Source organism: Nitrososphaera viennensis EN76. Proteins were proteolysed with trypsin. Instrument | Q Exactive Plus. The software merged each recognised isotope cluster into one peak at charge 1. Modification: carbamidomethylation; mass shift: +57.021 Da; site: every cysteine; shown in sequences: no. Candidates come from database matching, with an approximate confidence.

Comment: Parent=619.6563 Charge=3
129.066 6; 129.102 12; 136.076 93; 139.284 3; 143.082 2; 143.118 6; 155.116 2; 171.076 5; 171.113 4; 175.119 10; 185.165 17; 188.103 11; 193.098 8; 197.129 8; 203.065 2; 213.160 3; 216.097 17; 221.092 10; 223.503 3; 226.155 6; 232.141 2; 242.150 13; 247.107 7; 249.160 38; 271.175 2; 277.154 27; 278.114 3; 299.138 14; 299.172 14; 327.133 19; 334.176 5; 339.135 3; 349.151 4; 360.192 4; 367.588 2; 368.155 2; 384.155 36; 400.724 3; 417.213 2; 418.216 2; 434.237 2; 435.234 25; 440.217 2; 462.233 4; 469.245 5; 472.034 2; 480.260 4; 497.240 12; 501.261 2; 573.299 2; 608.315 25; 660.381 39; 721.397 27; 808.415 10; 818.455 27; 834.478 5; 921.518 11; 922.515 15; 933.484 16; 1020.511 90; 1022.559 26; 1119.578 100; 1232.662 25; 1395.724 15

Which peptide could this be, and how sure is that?
GALGYYIVSDGTPKPYR (confident)

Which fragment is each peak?
129.07 [b2]; 136.08 [Y immonium]; 143.12 [int LG-CO]; 171.11 [int LG]; 175.12 [y1]; 185.17 [int IV-CO]; 193.10 [int GY-CO]; 203.07 [int SD]; 213.16 [int IV]; 221.09 [int GY]; 226.16 [int PK]; 242.15 [b3]; 249.16 [int YI-CO]; 271.18 [a4]; 277.15 [int YI]; 299.14 [int YY-CO]; 299.17 [b4]; 327.13 [int YY]; 334.18 [int LGY]; 384.16 [int GYY]; 400.72 [y7-H2O++]; 434.24 [a5]; 435.23 [y3]; 440.22 [int YYI]; 462.23 [b5]; 497.24 [int LGYY]; 608.32 [y11-NH3++]; 660.38 [y5]; 808.42 [y14++]; 818.46 [y7]; 933.48 [y8]; 1020.51 [y9]; 1119.58 [y10]; 1232.66 [y11]; 1395.72 [y12]

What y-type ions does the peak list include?
y1, y3, y5, y7, y8, y9, y10, y11, y12 and y14.